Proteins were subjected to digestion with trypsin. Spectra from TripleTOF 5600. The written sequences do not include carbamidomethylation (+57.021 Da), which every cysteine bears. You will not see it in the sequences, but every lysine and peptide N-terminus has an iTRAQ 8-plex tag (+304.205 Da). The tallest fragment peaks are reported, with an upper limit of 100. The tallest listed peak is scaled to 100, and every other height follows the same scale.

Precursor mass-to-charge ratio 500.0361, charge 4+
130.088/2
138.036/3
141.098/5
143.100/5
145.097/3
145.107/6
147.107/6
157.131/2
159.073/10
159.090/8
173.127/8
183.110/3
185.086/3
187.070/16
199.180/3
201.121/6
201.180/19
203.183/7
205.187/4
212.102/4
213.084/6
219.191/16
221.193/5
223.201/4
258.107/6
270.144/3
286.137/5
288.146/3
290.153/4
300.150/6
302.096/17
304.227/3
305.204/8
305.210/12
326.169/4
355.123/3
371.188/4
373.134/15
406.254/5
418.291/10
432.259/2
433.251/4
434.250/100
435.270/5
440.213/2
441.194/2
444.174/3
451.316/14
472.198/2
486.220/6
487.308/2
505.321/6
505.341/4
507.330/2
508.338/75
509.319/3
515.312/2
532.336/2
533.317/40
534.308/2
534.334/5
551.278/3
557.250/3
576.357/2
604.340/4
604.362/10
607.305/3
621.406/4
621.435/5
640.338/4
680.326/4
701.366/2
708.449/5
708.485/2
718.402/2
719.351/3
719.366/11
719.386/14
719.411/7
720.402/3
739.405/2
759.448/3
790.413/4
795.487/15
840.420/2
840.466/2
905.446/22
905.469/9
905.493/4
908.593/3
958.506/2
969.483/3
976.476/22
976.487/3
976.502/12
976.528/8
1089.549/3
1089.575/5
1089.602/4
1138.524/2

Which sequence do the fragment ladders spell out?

With a charge of 4+, the precursor at m/z 500.0361 amounts to 1996.115 Da as a neutral molecule.

y ions, from the C-terminus, starting at water plus a proton (19.018):
y1 451.316: +432.298 = K(+304.21)
y2 508.338: +57.022 = G
y3 621.435: +113.097 = L/I
y4 708.449: +87.014 = S
y5 795.487: +87.038 = S
Last y ion to MH+: 1201.64 = unidentified residues

With a proton (1.007) as the starting point, the b ladder from the N-terminus reads:
b1 434.250: +433.243 = E with the terminal +304.21
b2 533.317: +99.067 = V
b3 604.362: +71.045 = A
b4 719.386: +115.024 = D
b5 790.413: +71.027 = A
b6 905.446: +115.033 = D
b7 976.487: +71.041 = A
b8 1089.575: +113.088 = L/I

Joining the ladders at b 1089.575 and y 795.487: 113.07 = L/I

EVADADALISSLGK, calculated mass 1996.130 Da, is the peptide that was matched. The masses do not tell L from I, so that choice is not read from the ladders.

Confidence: 99%
Fragment ions: 173.127 = int IS-CO, 187.070 = int AD, 201.121 = int IS, 258.107 = int ADA, 286.137 = int VAD, 302.096 = int DAD, 305.210 = cleaved tag, 371.188 = int ADAL, 373.134 = int ADAD, 406.254 = a1, 434.250 = b1, 451.316 = y1, 505.321 = a2, 508.338 = y2, 515.312 = b2-H2O, 533.317 = b2, 576.357 = a3, 604.362 = b3, 621.435 = y3, 701.366 = b4-H2O, 708.449 = y4, 719.386 = b4, 790.413 = b5, 795.487 = y5, 905.446 = b6, 976.487 = b7, 1089.575 = b8